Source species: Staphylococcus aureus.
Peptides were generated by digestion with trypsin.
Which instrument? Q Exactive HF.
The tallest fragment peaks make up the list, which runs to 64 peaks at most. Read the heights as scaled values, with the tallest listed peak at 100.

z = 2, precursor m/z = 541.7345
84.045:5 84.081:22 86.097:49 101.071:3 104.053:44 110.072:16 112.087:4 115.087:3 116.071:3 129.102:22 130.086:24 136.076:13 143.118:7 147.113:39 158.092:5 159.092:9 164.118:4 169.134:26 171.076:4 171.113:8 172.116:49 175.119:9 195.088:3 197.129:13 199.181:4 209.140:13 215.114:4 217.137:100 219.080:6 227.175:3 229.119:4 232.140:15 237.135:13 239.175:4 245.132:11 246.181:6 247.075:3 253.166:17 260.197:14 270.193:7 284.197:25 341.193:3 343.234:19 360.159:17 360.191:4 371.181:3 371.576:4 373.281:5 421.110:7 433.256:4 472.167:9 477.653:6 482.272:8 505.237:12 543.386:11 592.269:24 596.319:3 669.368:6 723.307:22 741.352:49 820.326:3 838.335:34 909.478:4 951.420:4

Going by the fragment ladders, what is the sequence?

The precursor has m/z 541.7345 and charge 2+, which gives a neutral mass of 1081.454 Da.

The y series goes from the C-terminus, and its starting value is water plus a proton (19.018):
y1 175.119: +156.101 = R
y2 232.140: +57.021 = G
y 505.237: +273.097 = a mass that would fit C(+57.02) + L/I, or S + W
y 592.269: +87.032 = S
y 723.307: +131.038 = M
y 838.335: +115.028 = D
y 951.420: +113.085 = L/I
Intact peptide (MH+) less the final y ion: 131.04 = M

Reading the b ions from the N-terminus, with a proton (1.007) as the start:
b2 245.132: +244.125 = a mass that would fit F + P, or L/I + M
b3 360.159: +115.027 = D

Reading, N- to C-terminus: MLDMS{273.097}GR (unresolved stretches are given as masses). Leu and Ile weigh the same, so both are written L.

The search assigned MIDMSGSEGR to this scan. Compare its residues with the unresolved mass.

The gap of 273.097 is GSE, calculated 273.096.
The peptide's calculated mass is 1081.453 Da.

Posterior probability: 99%
Fragment ions:
217.137 a2
86.097 imm(L/I)
104.053 imm(M)
838.335 y8
592.269 y6
723.307 y7
360.159 b3
232.140 y2
505.237 y5
245.132 b2
175.119 y1
158.092 y1-NH3
84.045 imm(E-H2O)
215.114 y2-NH3
951.420 y9
112.087 imm(R-NH3)
820.326 y8-H2O